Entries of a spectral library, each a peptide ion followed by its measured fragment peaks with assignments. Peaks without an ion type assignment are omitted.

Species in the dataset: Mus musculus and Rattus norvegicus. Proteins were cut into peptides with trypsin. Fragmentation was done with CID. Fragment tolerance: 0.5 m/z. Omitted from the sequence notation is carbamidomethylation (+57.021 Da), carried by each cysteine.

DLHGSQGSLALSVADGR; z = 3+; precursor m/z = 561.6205
232.17(28) (y(2))
347.13(27) (y(3))
418.20(100) (y(4))
448.31(24) (b(9)^2+)
483.73(55) (b(10)^2+)
517.27(78) (y(5))
518.31(15) (y(5) isotope)
583.78(37) (b(12)^2+)
604.26(99) (y(6))
633.31(48) (b(13)^2+)
668.84(42) (b(14)^2+)
717.42(50) (y(7))
726.51(32) (b(15)^2+)
727.62(35) (y(15)^2+)
788.45(19) (y(8))
966.49(24) (b(10))
Estimated probability: 99%

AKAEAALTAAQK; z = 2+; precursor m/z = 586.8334
200.09(12) (b(2))
257.13(9) (y(2)-H2O)
346.19(7) (y(3))
382.25(7) (b(4)-H2O)
417.33(8) (y(4))
471.25(17) (b(5))
518.34(27) (y(5))
519.40(7) (y(5) isotope)
525.29(7) (b(6)-NH3)
631.36(40) (y(6))
632.37(14) (y(6) isotope)
655.42(16) (b(7))
702.44(47) (y(7))
703.45(14) (y(7) isotope)
773.47(47) (y(8))
774.49(17) (y(8) isotope)
827.48(8) (b(9))
898.50(11) (b(10))
902.49(43) (y(9))
903.46(14) (y(9) isotope)
973.57(100) (y(10))
974.53(47) (y(10) isotope)
1026.59(11) (b(11))
1027.54(7) (b(11) isotope)
Estimated probability: 99%

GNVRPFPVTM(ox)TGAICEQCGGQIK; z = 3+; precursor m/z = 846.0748
427.22(5) (b(4))
502.36(10) (y(5))
540.31(8) (y(9)^2+)
596.78(11) (y(10)^2+)
608.80(6) (b(11)^2+)
662.33(26) (y(6))
664.01(19) (b(13)-H2O^2+)
671.40(16) (b(6))
672.79(46) (b(13)^2+)
711.59(8) (y(13)^2+)
720.53(19) (b(14)-H2O^2+)
729.40(35) (b(14)^2+)
768.53(5) (b(7))
784.97(13) (y(14)^2+)
790.42(18) (y(7))
791.58(5) (y(7) isotope)
809.29(24) (b(15)^2+)
867.44(22) (b(8))
874.07(8) (b(16)^2+)
919.50(34) (y(8))
920.63(5) (y(8) isotope)
928.97(11) (b(17)-H2O^2+)
933.45(5) (y(17)^2+)
938.01(16) (b(17)^2+)
968.61(11) (b(9))
1009.11(9) (b(18)-H2O^2+)
1017.99(21) (b(18)^2+)
1046.48(19) (b(19)^2+ or y(19)-H2O^2+)
1075.04(13) (b(20)^2+)
1079.47(100) (y(9))
1080.41(6) (y(9) isotope)
1139.14(27) (b(21)^2+)
1192.51(24) (y(10))
1195.56(67) (b(22)^2+)
1216.66(8) (b(11))
1263.60(13) (y(11))
1320.64(12) (y(12))
1344.73(13) (b(13))
1421.72(4) (y(13))
1457.91(7) (b(14))
Estimated probability: 99%